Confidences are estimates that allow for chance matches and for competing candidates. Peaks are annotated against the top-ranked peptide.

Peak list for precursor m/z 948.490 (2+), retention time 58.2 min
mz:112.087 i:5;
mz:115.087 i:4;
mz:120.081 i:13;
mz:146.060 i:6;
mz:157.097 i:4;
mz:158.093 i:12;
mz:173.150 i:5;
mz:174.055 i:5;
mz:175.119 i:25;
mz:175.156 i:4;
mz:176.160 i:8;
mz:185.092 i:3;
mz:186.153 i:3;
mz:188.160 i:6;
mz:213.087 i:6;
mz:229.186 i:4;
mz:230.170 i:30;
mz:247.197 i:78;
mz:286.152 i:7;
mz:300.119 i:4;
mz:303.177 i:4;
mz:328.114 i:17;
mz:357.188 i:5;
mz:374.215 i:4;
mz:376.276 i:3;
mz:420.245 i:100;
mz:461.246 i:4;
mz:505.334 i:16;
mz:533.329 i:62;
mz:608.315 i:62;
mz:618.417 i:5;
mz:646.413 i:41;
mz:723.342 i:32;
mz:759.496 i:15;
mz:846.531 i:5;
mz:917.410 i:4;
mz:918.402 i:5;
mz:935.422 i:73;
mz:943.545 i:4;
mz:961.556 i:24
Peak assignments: 175.119 -> y1 +R, 303.177 -> y3 +GA, 374.215 -> y4 +A, 461.246 -> y5 +S, 608.315 -> y6 +F, 723.342 -> y7 +D, 935.422 -> y9 +PD, 420.245 -> b1 +[+229.1629]-W[+3.9949], 533.329 -> b2 +L, 646.413 -> b3 +L, 759.496 -> b4 +L, 846.531 -> b5 +S, 961.556 -> b6 +D, 158.093 -> y1-NH3, 286.152 -> y3-NH3, 357.188 -> y4-NH3, 917.410 -> y9-H2O, 918.402 -> y9-NH3, 943.545 -> b6-H2O, 505.334 -> a2, 618.417 -> a3, 185.092 -> DP-CO internal, 213.087 -> DP internal, 300.119 -> SDP internal, 328.114 -> DPD internal, 112.087 -> R-NH3 immonium, 120.081 -> F immonium, 230.170 -> cleaved tag
Sequence: [+229.1629]-W[+3.9949]LLLSDPDDFSAGAR
Assignment confidence: fairly high
Next best: none found
Elemental formula: C82[13C]4H131N20[15N]O27
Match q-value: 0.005
Residues whose order the peaks leave open: P7-D8, G13-A14

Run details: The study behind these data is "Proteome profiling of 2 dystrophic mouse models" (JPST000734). Sampled organism(s): Mus musculus. Sample details: strain: C57BL/6 background; material: tibialis anterior muscle; health: mixed: healthy and Duchenne muscular dystrophy models; time: 80 weeks of age; multiplexed genotypes: wild type, mdx, mdx52 (3 mice each); fraction: IEF fraction 09. Proteolysis was carried out with trypsin. The spectra come from Q Exactive, and fragmentation was by HCD.